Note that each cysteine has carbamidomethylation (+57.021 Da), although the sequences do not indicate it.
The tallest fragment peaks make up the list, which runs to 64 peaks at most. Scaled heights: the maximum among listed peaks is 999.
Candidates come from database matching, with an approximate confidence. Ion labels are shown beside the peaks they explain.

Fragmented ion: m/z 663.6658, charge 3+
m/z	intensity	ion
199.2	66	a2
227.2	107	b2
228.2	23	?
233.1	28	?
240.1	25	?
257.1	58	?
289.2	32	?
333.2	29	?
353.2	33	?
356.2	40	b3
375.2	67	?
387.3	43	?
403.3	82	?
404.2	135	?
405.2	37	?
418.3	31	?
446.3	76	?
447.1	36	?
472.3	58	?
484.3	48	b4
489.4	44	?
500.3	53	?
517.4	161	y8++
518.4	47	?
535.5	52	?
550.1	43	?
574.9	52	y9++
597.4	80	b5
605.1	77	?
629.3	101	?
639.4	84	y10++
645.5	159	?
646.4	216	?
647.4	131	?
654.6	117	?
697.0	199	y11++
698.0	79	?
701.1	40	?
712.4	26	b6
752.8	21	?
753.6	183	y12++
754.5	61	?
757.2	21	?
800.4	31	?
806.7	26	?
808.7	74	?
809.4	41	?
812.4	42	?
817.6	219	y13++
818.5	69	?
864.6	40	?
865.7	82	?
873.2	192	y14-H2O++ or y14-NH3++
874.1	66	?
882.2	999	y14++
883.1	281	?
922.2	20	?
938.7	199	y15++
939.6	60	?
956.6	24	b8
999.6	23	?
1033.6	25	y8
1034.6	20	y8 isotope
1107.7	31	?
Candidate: ILEQIDEN[Deamidated]WSKEDLQK (prob. 0.95)
Mods: deamidation on N8 | Molecular formula: C87H137N21O32 | Calculated mass: 1987.9739 Da | Precursor error: +0.9 ppm | Source protein: SWI/SNF complex subunit SWI3 (SWI3, P32591) | Protein positions: 519-534 | Taxon: Saccharomyces cerevisiae | Order taken from the database: W9-K16

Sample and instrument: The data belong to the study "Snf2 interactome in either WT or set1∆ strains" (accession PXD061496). The sample material stems from Saccharomyces cerevisiae. The sample: material: Snf2-GFP affinity purification; extract: GFP nanobody pull-down, in-gel trypsin digest. Proteins were subjected to digestion with trypsin. The instrument in this experiment was Orbitrap Fusion. Fragment masses are of low resolution, good to about 0.5 m/z.